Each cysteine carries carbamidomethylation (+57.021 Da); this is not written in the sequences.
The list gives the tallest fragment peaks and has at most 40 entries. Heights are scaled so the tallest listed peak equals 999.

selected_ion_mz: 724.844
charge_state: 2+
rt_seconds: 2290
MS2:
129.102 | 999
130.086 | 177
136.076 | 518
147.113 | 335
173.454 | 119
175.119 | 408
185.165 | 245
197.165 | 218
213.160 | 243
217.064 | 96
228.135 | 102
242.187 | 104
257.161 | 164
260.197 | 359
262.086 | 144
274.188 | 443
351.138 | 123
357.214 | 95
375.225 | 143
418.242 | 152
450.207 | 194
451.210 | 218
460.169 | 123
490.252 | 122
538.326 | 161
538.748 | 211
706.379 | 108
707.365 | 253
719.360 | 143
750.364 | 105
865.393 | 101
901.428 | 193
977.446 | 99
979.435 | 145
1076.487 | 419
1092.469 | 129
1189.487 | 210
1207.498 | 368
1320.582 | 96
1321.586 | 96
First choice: KIN(deam)DEETQDDLK
Posterior probability: 99%
Modifications: deamidation on N3
Chemical formula: C59H97N15O27
Monoisotopic mass: 1447.6678 Da
Intensity explained: 41%
Bond coverage: 9 of 11
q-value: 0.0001
From protein: ParB/Sulfiredoxin domain-containing protein (HMPREF0397_1791, D5RF06)
Stretches of unproven order: T7-Q8
Interpreted peaks:
129.102  y1-H2O
130.086  y1-NH3
147.113  y1
242.187  b2
260.197  y2
357.214  b3
375.225  y3
460.169  int(TQDD)
490.252  y4
719.360  y6
977.446  y8
1092.469  y9
1189.487  b10
1207.498  y10
1320.582  y11
1321.586  y11 M+1

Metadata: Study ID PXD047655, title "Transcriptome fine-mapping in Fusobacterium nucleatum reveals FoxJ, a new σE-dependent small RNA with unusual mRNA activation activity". The sample material stems from Fusobacterium nucleatum subsp. nucleatum ATCC 23726. Conditions of this sample: strain: ATCC 23726; material: cells; genome: NZ_CP028109.1. Protease for the digest: trypsin. The spectra come from Orbitrap Fusion, and fragmentation was by HCD.